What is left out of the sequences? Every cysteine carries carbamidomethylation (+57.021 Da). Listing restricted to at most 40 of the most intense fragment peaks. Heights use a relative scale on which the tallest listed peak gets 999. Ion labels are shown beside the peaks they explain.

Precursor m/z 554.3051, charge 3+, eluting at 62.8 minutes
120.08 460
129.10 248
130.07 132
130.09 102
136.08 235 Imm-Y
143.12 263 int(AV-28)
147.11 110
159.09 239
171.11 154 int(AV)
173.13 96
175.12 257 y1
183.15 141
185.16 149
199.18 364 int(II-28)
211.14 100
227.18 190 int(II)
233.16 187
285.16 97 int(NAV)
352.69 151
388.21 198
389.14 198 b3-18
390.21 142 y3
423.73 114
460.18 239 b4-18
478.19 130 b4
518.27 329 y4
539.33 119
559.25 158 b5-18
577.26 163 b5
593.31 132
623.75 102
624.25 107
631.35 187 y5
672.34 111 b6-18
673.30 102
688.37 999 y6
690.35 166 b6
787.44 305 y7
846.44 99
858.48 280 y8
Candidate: EYNAVIIAVGLQQSR
Certainty: very high, 99%
Elemental formula: C73H121N21O23
Calculated mass: 1659.8944 Da
Precursor mass error: -0.6 ppm
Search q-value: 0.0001

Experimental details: Sample source (organism): Moorella thermoacetica ATCC 39073. Spores lysed by bead beating, proteins given a short SDS-PAGE migration and in-gel trypsin digestion; nanoLC C18 75-min gradient on a Q Exactive Plus, data-dependent HCD, label-free spectral counting. Sample conditions: strain: ATCC 39073; material: spores; treatment: sporulation at 55 °C; medium: meat liver agar; extract: total spore protein extract. Peptides were generated by digestion with trypsin. Tandem mass spectra were obtained on Exactive Plus by means of HCD fragmentation.